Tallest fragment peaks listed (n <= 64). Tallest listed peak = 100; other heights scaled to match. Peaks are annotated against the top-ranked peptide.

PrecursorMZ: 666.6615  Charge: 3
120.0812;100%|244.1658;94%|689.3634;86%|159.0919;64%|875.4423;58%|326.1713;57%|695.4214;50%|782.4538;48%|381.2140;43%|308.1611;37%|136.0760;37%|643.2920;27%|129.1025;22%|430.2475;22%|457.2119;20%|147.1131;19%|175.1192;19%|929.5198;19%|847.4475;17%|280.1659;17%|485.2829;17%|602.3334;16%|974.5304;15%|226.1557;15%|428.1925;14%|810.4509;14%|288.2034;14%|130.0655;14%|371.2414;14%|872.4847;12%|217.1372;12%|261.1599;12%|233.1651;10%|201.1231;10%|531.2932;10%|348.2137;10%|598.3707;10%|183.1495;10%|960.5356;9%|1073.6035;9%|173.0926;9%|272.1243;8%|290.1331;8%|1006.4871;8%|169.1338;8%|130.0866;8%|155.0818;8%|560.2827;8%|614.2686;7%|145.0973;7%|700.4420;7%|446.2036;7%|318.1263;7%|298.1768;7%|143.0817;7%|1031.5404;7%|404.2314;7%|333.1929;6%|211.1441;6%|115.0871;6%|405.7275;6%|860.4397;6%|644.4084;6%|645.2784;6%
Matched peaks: 120.0812 -> imm. F, 136.0760 -> imm. Y, 145.0973 -> a2, 155.0818 -> b2-H2O, 173.0926 -> b2, 175.1192 -> y1, 280.1659 -> internal SPL-H2O, 298.1768 -> internal SPL, 348.2137 -> y6++, 371.2414 -> y3, 485.2829 -> y4, 598.3707 -> y5, 645.2784 -> b6, 695.4214 -> y6, 782.4538 -> y7, 929.5198 -> y8
Rank 1: ATEN[Deamidated]DIYNFFSPLNPVR
Confidence in the match: 80%
Alternatives: ATENDIYN[Deamidated]FFSPLNPVR (confidence 10%); ATENDIYNFFSPLNPVR via the M+1 peak (confidence 5%)
Precursor neutral mass: 1996.963 Da

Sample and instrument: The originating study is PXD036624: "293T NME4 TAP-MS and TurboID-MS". Species of origin: Homo sapiens. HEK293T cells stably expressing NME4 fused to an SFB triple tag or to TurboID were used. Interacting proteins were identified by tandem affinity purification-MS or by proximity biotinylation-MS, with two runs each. Conditions of this sample: strain: HEK293T; material: cells; treatment: bait: NME4. Cleaved with trypsin. Spectra were recorded on Q Exactive HF using HCD fragmentation.